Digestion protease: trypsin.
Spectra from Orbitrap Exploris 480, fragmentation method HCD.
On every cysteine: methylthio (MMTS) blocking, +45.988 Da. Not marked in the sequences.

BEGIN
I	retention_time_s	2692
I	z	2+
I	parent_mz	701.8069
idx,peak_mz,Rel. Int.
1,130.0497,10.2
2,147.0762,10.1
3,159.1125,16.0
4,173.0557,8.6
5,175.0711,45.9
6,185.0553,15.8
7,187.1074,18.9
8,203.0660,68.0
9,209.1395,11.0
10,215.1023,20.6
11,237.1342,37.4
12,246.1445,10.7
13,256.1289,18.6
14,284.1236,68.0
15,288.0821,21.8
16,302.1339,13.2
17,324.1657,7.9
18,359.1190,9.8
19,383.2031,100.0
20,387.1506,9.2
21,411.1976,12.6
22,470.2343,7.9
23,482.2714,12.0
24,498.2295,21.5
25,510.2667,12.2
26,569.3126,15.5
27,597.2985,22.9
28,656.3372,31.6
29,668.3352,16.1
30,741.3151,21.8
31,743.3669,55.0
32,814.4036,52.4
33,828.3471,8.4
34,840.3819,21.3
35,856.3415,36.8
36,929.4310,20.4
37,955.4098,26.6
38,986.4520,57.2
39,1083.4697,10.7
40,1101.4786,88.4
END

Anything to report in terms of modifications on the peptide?
No, none.

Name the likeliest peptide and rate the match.
DSVDGDASSSVHVQ (firm)

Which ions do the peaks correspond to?
y3+	383.2031
y11+	1101.4786
b3-H2O+	284.1236
b2+	203.0660
y10+	986.4520
y7+	743.3669
y8+	814.4036
a2+	175.0711
internal VH	237.1342
y6+	656.3372
internal DGD	288.0821
internal VD	215.1023
y9+	929.4310
internal SV	187.1074
internal SV-CO	159.1125
b2-H2O+	185.0553
b3+	302.1339
internal SSVH	411.1976
y4+	482.2714
internal VH-CO	209.1395
y11-H2O+	1083.4697
y2+	246.1445
y1-NH3+	130.0497
y1+	147.0762
internal DGDA	359.1190
internal VDGD	387.1506
internal DG	173.0557
internal SVH	324.1657

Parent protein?
Nitrate/nitrite transporter (AXG93_1587s1330, A0A176WRI5), residues 6 to 19.

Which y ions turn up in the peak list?
y1, y2, y3, y4, y6, y7, y8, y9, y10 and y11.

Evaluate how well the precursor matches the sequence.
The error is -1.1 ppm, given a calculated m/z of 701.8077.

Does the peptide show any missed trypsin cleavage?
It has none.